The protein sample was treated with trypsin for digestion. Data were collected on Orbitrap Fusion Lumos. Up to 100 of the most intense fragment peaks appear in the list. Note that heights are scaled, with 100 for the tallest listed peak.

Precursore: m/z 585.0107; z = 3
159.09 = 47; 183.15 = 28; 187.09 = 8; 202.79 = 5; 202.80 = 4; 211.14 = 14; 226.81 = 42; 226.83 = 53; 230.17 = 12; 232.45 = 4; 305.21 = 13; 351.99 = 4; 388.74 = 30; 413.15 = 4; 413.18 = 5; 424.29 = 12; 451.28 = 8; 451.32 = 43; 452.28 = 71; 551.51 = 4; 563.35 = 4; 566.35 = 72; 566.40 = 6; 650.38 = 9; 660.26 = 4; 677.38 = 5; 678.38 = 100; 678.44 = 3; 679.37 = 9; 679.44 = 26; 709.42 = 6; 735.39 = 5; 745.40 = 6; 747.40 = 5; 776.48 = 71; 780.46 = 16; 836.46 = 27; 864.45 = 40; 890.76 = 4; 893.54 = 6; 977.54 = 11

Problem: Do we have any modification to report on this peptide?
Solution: Yes, report a TMTpro tag on the N-terminus and a TMTpro tag on K9.

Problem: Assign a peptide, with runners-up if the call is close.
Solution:
1. [+304.2071]-FPEWLPLDK[+304.2071], probability 99%

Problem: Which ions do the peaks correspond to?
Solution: y1 = 451.32 | y2 = 566.35 | y4 = 776.48 | y4++ = 388.74 | b1 = 452.28 | b3 = 678.38 | b4 = 864.45 | b5 = 977.54 | a1 = 424.29 | a3 = 650.38 | a4 = 836.46 | int LP-CO = 183.15 | int LP = 211.14 | int PEW = 413.18 | immonium W = 159.09 | cleaved tag = 305.21

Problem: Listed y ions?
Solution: y1, y2 and y4.

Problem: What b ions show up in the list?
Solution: b1, b3, b4 and b5.